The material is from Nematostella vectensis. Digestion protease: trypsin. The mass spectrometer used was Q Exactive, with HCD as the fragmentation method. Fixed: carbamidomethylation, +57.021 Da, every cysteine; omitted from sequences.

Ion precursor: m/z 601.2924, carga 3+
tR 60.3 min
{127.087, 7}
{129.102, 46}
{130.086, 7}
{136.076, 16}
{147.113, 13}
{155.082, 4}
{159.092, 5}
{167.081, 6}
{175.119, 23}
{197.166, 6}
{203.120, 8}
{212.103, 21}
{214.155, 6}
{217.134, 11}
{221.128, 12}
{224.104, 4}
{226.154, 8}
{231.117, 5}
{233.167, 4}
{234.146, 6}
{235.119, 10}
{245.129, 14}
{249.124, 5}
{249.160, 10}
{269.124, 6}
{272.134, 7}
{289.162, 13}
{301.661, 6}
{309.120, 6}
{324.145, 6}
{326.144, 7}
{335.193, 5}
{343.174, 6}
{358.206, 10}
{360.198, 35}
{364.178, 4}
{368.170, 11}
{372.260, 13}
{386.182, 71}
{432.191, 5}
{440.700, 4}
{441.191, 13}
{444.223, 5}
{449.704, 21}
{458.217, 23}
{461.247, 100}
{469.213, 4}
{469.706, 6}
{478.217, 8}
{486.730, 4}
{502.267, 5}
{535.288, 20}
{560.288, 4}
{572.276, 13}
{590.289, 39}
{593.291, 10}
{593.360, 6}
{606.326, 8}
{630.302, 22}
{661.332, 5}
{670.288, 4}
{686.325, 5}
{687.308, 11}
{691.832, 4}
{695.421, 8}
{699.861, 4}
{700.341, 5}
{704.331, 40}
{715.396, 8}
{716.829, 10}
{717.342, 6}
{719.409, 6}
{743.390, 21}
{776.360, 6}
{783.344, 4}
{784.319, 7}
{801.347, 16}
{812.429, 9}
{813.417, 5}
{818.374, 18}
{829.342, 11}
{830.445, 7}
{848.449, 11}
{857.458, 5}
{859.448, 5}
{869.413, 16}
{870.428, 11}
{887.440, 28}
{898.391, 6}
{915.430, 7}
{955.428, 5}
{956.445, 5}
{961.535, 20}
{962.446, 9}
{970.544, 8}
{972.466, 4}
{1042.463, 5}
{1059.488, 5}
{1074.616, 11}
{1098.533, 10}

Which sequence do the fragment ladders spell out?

For precursor m/z 601.2924 and charge 3+: neutral mass 1800.855 Da.

y series, read from the C-terminus, starting from water plus a proton (19.018):
y1 175.119: +156.101 = R
y2 289.162: +114.043 = N
y3 360.198: +71.036 = A
y4 461.247: +101.049 = T
y5 590.289: +129.042 = E
y6 704.331: +114.042 = N
y7 818.374: +114.043 = N
y8 915.430: +97.056 = P
y10 1059.488: +144.058 = a gap that may be G + S (this step gives no order)
Subtract the last y ion from the whole peptide (MH+): 742.37 = a gap (residues unknown)

Reading from the N-terminal end, the b series starts at a proton (1.007):
b2 249.124: +248.117 = a gap that may be F + T (this step gives no order)
b3 386.182: +137.058 = H
b5 630.302: +244.120 = a gap that may be F + P, or L/I + M (this step gives no order)
b6 743.390: +113.088 = L/I
b8 887.440: +144.050 = a gap that may be G + S (this step gives no order)
b10 1098.533: +211.093 = a gap that may be N + P (this step gives no order)

Reading, N- to C-terminus: <gap 248.117>H<gap 244.120>L<gap 144.050>PNNETANR (unresolved stretches are given as masses). Read L as L or I.

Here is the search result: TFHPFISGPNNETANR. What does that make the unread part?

- TF: calculated 248.116, observed 248.117
- PF: calculated 244.121, observed 244.120
- SG: calculated 144.053, observed 144.050
The whole peptide comes to 1800.854 Da, against 1800.855 measured.

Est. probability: 99%
Fragment matches: y1 +R 175.12 | y2 +N 289.16 | y3 +A 360.20 | y4 +T 461.25 | y5 +E 590.29 | y6 +N 704.33 | y7 +N 818.37 | y8 +P 915.43 | y8++ 458.22 | y9++ +G 486.73 | y10 +S 1059.49 | b2 +TF 249.12 | b3 +H 386.18 | b5 +PF 630.30 | b6 +I 743.39 | b8 +SG 887.44 | b8++ 444.22 | b10 +PN 1098.53 | y2-NH3 272.13 | y3-NH3 343.17 | y5-H2O 572.28 | y6-H2O 686.33 | y6-NH3 687.31 | y7-NH3 801.35 | y8-NH3++ 449.70 | y9-NH3 955.43 | y9-NH3++ 478.22 | y10-NH3 1042.46 | y13-NH3++ 700.34 | b3-H2O 368.17 | a2 221.13 | a6 715.40 | a8 859.45 | internal GP-CO 127.09 | internal GP 155.08 | internal PN 212.10 | internal PF-CO 217.13 | internal HP 235.12 | internal PF 245.13 | internal GPN 269.12 | internal PNN 326.14 | internal PFISG 502.27